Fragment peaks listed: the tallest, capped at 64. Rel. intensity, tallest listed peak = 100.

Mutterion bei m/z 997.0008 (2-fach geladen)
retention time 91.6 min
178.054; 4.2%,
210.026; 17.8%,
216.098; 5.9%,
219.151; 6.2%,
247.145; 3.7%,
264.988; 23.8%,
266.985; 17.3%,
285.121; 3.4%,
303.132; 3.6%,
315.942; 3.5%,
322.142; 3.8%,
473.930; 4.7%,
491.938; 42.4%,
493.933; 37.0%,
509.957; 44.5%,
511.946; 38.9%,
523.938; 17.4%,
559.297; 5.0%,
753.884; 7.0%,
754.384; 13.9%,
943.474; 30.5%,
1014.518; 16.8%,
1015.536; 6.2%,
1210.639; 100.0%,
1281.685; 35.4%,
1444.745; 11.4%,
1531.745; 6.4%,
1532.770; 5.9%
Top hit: FVSQSYAPVAPTWGVNNR (confidence 0.90)
Molecular formula: C91H133N25O26 | Mass error: +0.8 ppm | Matched intensity: 44% | Backbone bonds with an ion: 7 of 17 | Residues whose order the peaks leave open: F1-V2, S3-S5, P8-V9, P11-W13, G14-R18
Labelled peaks:
178.054; 4.2% ?,
210.026; 17.8% ?,
216.098; 5.9% int(SQ),
219.151; 6.2% a2,
247.145; 3.7% b2,
264.988; 23.8% ?,
266.985; 17.3% ?,
285.121; 3.4% int(SQS-H2O),
303.132; 3.6% int(SQS),
315.942; 3.5% ?,
322.142; 3.8% int(SYA),
473.930; 4.7% ?,
491.938; 42.4% ?,
493.933; 37.0% ?,
509.957; 44.5% ?,
511.946; 38.9% ?,
523.938; 17.4% ?,
559.297; 5.0% y5,
753.884; 7.0% ?,
754.384; 13.9% ?,
943.474; 30.5% y8,
1014.518; 16.8% y9,
1015.536; 6.2% ?,
1210.639; 100.0% y11,
1281.685; 35.4% y12,
1444.745; 11.4% y13,
1531.745; 6.4% ?,
1532.770; 5.9% ?

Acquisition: Proteolysis: trypsin. Spectra were acquired on Q Exactive.